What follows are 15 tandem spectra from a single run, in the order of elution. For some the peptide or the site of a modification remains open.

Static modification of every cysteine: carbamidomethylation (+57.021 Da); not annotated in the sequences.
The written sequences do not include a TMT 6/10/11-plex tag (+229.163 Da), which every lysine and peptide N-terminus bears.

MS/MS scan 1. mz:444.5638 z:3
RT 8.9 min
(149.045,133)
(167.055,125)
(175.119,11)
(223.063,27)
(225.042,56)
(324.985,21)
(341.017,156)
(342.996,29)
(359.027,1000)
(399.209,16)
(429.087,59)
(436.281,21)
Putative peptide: SDTESALSHR - uncertain, 60%
Peak labels:
| m/z | ion |
|---|---|
| 175.119 | y1 +R |
| 399.209 | y3 +SH |

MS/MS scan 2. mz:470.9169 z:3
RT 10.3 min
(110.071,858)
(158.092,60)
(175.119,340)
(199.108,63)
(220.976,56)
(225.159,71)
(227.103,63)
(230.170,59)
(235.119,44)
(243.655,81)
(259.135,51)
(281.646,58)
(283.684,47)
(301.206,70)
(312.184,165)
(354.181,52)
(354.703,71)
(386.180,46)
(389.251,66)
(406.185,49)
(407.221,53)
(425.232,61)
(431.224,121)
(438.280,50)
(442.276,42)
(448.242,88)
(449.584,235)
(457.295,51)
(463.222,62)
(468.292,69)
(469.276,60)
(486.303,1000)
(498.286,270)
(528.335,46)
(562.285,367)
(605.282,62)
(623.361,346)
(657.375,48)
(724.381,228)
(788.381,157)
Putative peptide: AM(+15.99)NPEHPTIR - secure, 99%
Peak labels:
| m/z | ion |
|---|---|
| 175.119 | y1 +R |
| 389.251 | y3 +TI |
| 486.303 | y4 +P |
| 243.655 | y4²⁺ |
| 623.361 | y5 +H |
| 312.184 | y5²⁺ |
| 425.232 | y7²⁺ +PE |
| 301.206 | b1 +A |
| 448.242 | b2 +M(+15.99) |
| 562.285 | b3 +N |
| 788.381 | b5 +PE |
| 463.222 | b6²⁺ +H |
| 158.092 | y1-NH3 |
| 468.292 | y4-H2O |
| 469.276 | y4-NH3 |
| 498.286 | b3-CH4SO |
| 724.381 | b5-CH4SO |
| 449.584 | parent-CH4SO³⁺ |
| 199.108 | int. PT |
| 227.103 | int. PE |
| 235.119 | int. HP |
| 110.071 | immonium H |
| 230.170 | cleaved tag |
Further peaks fit a co-eluting peptide: VQAEM(+15.99)AQACR (3+, m/z 470.23): y3 406.185, b2 457.295, b3 528.335, y5 605.282, b4 657.375

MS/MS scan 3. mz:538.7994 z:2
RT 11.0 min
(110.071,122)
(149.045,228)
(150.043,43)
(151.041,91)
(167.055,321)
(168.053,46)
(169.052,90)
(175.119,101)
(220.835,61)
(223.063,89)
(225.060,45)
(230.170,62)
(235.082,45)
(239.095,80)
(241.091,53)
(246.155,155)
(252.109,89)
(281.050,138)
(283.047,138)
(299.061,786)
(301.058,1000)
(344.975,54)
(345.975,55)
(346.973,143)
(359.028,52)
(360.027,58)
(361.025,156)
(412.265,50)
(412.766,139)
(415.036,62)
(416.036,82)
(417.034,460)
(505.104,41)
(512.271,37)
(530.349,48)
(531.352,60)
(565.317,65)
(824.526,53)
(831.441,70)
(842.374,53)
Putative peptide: NSLSAEAR - probable, 90%
Peak labels:
| m/z | ion |
|---|---|
| 175.119 | y1 +R |
| 246.155 | y2 +A |
| 831.441 | b6 |
| 230.170 | cleaved tag |

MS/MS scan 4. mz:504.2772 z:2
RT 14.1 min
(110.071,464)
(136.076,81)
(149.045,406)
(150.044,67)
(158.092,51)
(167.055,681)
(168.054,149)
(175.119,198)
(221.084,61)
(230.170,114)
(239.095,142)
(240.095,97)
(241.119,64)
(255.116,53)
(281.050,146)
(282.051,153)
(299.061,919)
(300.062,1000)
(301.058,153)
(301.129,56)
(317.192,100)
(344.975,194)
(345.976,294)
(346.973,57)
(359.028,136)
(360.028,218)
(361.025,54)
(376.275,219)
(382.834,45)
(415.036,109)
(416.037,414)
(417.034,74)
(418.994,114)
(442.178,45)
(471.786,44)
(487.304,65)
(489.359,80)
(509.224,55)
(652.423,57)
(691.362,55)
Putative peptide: FAQDAAR - probable, 85%
Peak labels:
| m/z | ion |
|---|---|
| 175.119 | y1 +R |
| 317.192 | y3 +AA |
| 691.362 | b4 |
| 158.092 | y1-NH3 |
| 230.170 | cleaved tag |

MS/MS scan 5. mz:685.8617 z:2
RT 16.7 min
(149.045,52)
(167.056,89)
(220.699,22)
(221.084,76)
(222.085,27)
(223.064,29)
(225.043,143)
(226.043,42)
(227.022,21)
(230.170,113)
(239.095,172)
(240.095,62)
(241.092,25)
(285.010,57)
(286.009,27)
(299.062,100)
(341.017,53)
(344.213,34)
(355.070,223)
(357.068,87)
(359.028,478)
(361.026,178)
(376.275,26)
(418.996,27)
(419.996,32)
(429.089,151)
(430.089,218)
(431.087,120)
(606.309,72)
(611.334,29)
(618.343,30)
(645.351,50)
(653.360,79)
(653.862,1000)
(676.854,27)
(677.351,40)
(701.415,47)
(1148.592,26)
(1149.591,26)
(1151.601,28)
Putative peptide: NFDNM(+15.99)QK - probable, 90%
Peak labels:
| m/z | ion |
|---|---|
| 376.275 | y1 +K |
| 344.213 | b1 +N |
| 606.309 | b3 +FD |
| 701.415 | y4-CH4SO |
| 653.862 | parent-CH4SO²⁺ |
| 676.854 | parent-H2O²⁺ |
| 677.351 | parent-NH3²⁺ |
| 230.170 | cleaved tag |

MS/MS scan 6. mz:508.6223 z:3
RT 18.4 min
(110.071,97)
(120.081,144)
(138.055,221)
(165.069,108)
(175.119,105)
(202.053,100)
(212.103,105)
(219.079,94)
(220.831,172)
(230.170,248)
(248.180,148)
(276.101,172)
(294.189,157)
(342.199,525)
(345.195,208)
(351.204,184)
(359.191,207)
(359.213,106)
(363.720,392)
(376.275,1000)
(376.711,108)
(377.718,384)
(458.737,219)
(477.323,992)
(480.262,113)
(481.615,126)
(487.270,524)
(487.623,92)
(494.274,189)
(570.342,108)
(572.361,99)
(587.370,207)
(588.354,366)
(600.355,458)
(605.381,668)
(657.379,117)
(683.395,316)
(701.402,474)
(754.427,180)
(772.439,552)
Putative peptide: EQLTAM(+15.99)QTK - secure, 99%
Peak labels:
| m/z | ion |
|---|---|
| 376.275 | y1 +K |
| 477.323 | y2 +T |
| 605.381 | y3 +Q |
| 376.711 | y4²⁺ +M(+15.99) |
| 359.213 | b1 +E |
| 487.270 | b2 +Q |
| 600.355 | b3 +L |
| 701.402 | b4 +T |
| 772.439 | b5 +A |
| 587.370 | y3-H2O |
| 588.354 | y3-NH3 |
| 294.189 | y3-H2O²⁺ |
| 683.395 | b4-H2O |
| 754.427 | b5-H2O |
| 572.361 | a3 |
| 219.079 | int. AM(+15.99) |
| 276.101 | int. M(+15.99)Q |
| 230.170 | cleaved tag |

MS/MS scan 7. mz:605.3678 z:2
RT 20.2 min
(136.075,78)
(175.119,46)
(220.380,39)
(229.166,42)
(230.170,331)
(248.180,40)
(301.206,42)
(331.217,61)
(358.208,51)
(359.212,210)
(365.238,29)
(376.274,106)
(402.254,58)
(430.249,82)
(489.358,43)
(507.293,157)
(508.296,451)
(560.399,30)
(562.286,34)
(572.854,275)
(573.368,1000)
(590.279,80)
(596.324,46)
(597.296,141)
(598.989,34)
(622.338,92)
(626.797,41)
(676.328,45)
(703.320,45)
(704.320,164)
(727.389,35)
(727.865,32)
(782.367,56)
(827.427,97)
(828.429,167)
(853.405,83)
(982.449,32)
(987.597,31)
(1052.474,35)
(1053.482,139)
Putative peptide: ATIATM(+15.99)K - probable, 90%
Peak labels:
| m/z | ion |
|---|---|
| 376.274 | y1 +K |
| 301.206 | b1 +A |
| 402.254 | b2 +T |
| 573.368 | parent-CH4SO²⁺ |
| 230.170 | cleaved tag |

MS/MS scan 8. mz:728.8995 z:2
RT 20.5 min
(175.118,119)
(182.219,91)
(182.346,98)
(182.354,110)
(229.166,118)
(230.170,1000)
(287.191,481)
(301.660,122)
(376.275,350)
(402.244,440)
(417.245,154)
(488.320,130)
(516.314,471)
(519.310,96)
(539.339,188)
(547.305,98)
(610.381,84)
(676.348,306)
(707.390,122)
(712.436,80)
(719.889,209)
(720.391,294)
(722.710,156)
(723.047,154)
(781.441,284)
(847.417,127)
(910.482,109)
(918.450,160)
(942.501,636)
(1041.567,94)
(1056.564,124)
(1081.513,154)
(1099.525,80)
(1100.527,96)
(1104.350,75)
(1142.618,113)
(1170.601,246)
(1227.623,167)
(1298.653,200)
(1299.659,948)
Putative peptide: GPYEGNAYK - secure, 99%
Peak labels:
| m/z | ion |
|---|---|
| 376.275 | y1 +K |
| 539.339 | y2 +Y |
| 610.381 | y3 +A |
| 781.441 | y5 +GN |
| 910.482 | y6 +E |
| 1170.601 | y8 +PY |
| 287.191 | b1 +G |
| 547.305 | b3 +PY |
| 676.348 | b4 +E |
| 847.417 | b6 +GN |
| 918.450 | b7 +A |
| 1081.513 | b8 +Y |
| 707.390 | y4-NH3 |
| 519.310 | a3 |
| 719.889 | parent-H2O²⁺ |
| 720.391 | parent-NH3²⁺ |
| 230.170 | cleaved tag |

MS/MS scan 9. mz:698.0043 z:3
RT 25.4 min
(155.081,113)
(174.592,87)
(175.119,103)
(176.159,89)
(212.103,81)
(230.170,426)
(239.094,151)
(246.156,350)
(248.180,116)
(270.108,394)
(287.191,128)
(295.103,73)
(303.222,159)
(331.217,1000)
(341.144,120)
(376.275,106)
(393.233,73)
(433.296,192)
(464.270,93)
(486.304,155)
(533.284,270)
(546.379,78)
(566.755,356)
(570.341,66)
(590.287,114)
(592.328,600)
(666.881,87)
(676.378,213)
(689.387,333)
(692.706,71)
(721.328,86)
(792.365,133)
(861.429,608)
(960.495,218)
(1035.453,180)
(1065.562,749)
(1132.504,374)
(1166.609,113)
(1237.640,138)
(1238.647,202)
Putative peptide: YAQPGDVPGGEAMTQDAR - secure, 99%
Peak labels:
| m/z | ion |
|---|---|
| 175.119 | y1 +R |
| 246.156 | y2 +A |
| 590.287 | y5 +TQD |
| 721.328 | y6 +M |
| 792.365 | y7 +A |
| 1035.453 | y10 +GGE |
| 1132.504 | y11 +P |
| 566.755 | y11²⁺ |
| 393.233 | b1 +Y |
| 464.270 | b2 +A |
| 592.328 | b3 +Q |
| 689.387 | b4 +P |
| 861.429 | b6 +GD |
| 960.495 | b7 +V |
| 155.081 | int. PG |
| 212.103 | int. PGG |
| 270.108 | int. PGD |
| 341.144 | int. PGGE |
| 230.170 | cleaved tag |

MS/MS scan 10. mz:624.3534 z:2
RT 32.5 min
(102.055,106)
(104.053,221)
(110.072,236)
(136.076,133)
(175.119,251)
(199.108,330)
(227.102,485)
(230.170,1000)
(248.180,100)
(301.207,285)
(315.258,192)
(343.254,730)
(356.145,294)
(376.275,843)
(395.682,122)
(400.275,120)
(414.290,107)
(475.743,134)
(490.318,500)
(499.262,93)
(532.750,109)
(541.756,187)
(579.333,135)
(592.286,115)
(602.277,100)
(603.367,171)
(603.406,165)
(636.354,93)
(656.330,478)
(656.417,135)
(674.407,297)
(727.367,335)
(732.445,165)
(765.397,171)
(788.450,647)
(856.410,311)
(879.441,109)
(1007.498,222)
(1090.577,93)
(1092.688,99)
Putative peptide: ALLEMGTQR - probable, 90%
Peak labels:
| m/z | ion |
|---|---|
| 175.119 | y1 +R |
| 592.286 | y5 |
| 301.207 | b1 +A |
| 414.290 | b2 +L |
| 656.417 | b4 +LE |
| 102.055 | immonium E |
| 104.053 | immonium M |
| 230.170 | cleaved tag |

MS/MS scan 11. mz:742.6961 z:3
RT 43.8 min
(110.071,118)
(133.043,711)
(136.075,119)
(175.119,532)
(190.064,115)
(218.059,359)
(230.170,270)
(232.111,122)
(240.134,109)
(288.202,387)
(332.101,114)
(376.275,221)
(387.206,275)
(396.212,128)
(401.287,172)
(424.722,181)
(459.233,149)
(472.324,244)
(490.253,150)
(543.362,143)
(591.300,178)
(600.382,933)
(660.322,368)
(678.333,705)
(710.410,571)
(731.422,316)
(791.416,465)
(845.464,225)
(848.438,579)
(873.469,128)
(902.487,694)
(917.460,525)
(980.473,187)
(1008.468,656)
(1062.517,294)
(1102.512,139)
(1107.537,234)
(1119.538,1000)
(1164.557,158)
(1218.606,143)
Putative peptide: METSLGCVGCGNMGAAILR - secure, 99%
Peak labels:
| m/z | ion |
|---|---|
| 175.119 | y1 +R |
| 288.202 | y2 +L |
| 401.287 | y3 +I |
| 472.324 | y4 +A |
| 543.362 | y5 +A |
| 600.382 | y6 +G |
| 731.422 | y7 +M |
| 845.464 | y8 +N |
| 902.487 | y9 +G |
| 1062.517 | y10 +C |
| 1119.538 | y11 +G |
| 1218.606 | y12 +V |
| 490.253 | b2 +ME |
| 591.300 | b3 +T |
| 678.333 | b4 +S |
| 791.416 | b5 +L |
| 848.438 | b6 +G |
| 1008.468 | b7 +C |
| 1107.537 | b8 +V |
| 1164.557 | b9 +G |
| 1102.512 | y11-NH3 |
| 660.322 | b4-H2O |
| 980.473 | a7 |
| 190.064 | int. GC-CO |
| 218.059 | int. GC |
| 332.101 | int. CGN |
| 133.043 | immonium C(cam) |
| 230.170 | cleaved tag |

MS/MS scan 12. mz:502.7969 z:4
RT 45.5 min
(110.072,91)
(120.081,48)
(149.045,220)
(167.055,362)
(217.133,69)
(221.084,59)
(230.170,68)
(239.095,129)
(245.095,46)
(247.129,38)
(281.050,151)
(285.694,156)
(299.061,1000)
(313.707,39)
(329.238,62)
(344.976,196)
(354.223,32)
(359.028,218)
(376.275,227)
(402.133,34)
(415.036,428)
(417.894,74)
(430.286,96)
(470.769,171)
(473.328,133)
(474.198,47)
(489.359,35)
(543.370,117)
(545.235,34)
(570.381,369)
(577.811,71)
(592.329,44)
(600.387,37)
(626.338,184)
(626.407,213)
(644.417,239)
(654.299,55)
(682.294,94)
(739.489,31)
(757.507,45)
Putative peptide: VTLTLPFNDAHPPK - secure, 99%
Peak labels:
| m/z | ion |
|---|---|
| 376.275 | y1 +K |
| 473.328 | y2 +P |
| 570.381 | y3 +P |
| 285.694 | y3²⁺ |
| 354.223 | y4²⁺ +H |
| 577.811 | y8²⁺ |
| 626.338 | y9²⁺ +P |
| 417.894 | y9³⁺ |
| 329.238 | b1 +V |
| 430.286 | b2 +T |
| 543.370 | b3 +L |
| 644.417 | b4 +T |
| 757.507 | b5 +L |
| 626.407 | b4-H2O |
| 739.489 | b5-H2O |
| 474.198 | int. PFND |
| 545.235 | int. PFNDA |
| 682.294 | int. PFNDAH |
| 110.072 | immonium H |
| 120.081 | immonium F |
| 230.170 | cleaved tag |

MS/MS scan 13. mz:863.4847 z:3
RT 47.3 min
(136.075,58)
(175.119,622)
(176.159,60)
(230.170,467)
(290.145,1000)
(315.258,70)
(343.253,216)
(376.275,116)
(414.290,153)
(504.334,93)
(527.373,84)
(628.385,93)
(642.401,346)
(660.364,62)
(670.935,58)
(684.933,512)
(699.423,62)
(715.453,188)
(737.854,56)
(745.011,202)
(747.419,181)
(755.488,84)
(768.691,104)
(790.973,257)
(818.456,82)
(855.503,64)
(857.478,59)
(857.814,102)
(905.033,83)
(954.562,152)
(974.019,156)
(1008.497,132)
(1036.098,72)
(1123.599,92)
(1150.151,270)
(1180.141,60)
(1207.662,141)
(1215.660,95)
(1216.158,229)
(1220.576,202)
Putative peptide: LALDIGQAKPDEVVYIDDR - secure, 99%
Peak labels:
| m/z | ion |
|---|---|
| 175.119 | y1 +R |
| 290.145 | y2 +D |
| 1008.497 | y8 |
| 1220.576 | y10 +PD |
| 974.019 | y15²⁺ |
| 1123.599 | y18²⁺ +ALD |
| 343.253 | b1 +L |
| 414.290 | b2 +A |
| 527.373 | b3 +L |
| 642.401 | b4 +D |
| 755.488 | b5 +I |
| 684.933 | b9²⁺ |
| 790.973 | b11²⁺ +PD |
| 855.503 | b12²⁺ +E |
| 905.033 | b13²⁺ +V |
| 954.562 | b14²⁺ +V |
| 1036.098 | b15²⁺ +Y |
| 1150.151 | b17²⁺ +ID |
| 1207.662 | b18²⁺ +D |
| 315.258 | a1 |
| 857.478 | parent-H2O³⁺ |
| 857.814 | parent-NH3³⁺ |
| 136.075 | immonium Y |
| 230.170 | cleaved tag |

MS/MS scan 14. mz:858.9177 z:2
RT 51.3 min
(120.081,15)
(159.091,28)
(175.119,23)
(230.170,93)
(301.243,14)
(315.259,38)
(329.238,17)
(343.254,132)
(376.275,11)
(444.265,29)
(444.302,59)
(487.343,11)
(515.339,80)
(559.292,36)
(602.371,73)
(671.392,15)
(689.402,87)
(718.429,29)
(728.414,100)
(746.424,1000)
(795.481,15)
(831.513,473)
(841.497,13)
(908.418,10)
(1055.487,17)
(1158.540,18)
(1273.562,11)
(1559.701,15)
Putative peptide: VDDEGYFWIMGR - probable, 90%
Peak labels:
| m/z | ion |
|---|---|
| 175.119 | y1 +R |
| 1158.540 | y9 |
| 1273.562 | y10 +D |
| 329.238 | b1 +V |
| 444.265 | b2 +D |
| 559.292 | b3 +D |
| 908.418 | b6 +EGY |
| 1055.487 | b7 +F |
| 301.243 | a1 |
| 120.081 | immonium F |
| 159.091 | immonium W |
| 230.170 | cleaved tag |

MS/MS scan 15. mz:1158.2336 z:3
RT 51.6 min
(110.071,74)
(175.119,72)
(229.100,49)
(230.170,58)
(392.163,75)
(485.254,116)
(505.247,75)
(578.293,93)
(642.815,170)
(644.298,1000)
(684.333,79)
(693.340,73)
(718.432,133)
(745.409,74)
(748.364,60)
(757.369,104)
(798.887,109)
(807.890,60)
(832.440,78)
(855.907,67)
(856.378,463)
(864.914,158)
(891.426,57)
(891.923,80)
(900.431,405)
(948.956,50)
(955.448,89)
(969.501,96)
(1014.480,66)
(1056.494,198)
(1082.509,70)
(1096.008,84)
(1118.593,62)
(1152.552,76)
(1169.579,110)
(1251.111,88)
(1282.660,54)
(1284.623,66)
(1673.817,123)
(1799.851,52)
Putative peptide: LAAMESHWETQTNAPMYLITVPDPENER - secure, 99%
Peak labels:
| m/z | ion |
|---|---|
| 175.119 | y1 +R |
| 644.298 | y5 |
| 856.378 | y7 +PD |
| 955.448 | y8 +V |
| 1056.494 | y9 +T |
| 1169.579 | y10 +I |
| 1282.660 | y11 +L |
| 1673.817 | y14 +PMY |
| 745.409 | b5 |
| 832.440 | b6 +S |
| 969.501 | b7 +H |
| 485.254 | b7²⁺ |
| 578.293 | b8²⁺ +W |
| 1284.623 | b9 +E |
| 642.815 | b9²⁺ |
| 693.340 | b10²⁺ +T |
| 757.369 | b11²⁺ +Q |
| 807.890 | b12²⁺ +T |
| 864.914 | b13²⁺ +N |
| 1799.851 | b14 +A |
| 900.431 | b14²⁺ |
| 948.956 | b15²⁺ +P |
| 1014.480 | b16²⁺ +M |
| 1096.008 | b17²⁺ +Y |
| 1152.552 | b18²⁺ +L |
| 684.333 | b10-H2O²⁺ |
| 748.364 | b11-H2O²⁺ |
| 798.887 | b12-H2O²⁺ |
| 855.907 | b13-H2O²⁺ |
| 891.426 | b14-H2O²⁺ |
| 891.923 | b14-NH3²⁺ |
| 1251.111 | b20-NH3²⁺ |
| 229.100 | int. PM |
| 392.163 | int. PMY |
| 505.247 | int. PMYL |
| 110.071 | immonium H |
| 230.170 | cleaved tag |

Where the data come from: The sample analysed here came from Oceanidesulfovibrio marinus. Conditions of this sample: run type: fraction series; strain: CS1; material: cells. enzyme=trypsin. Acquired on Q Exactive Plus with HCD.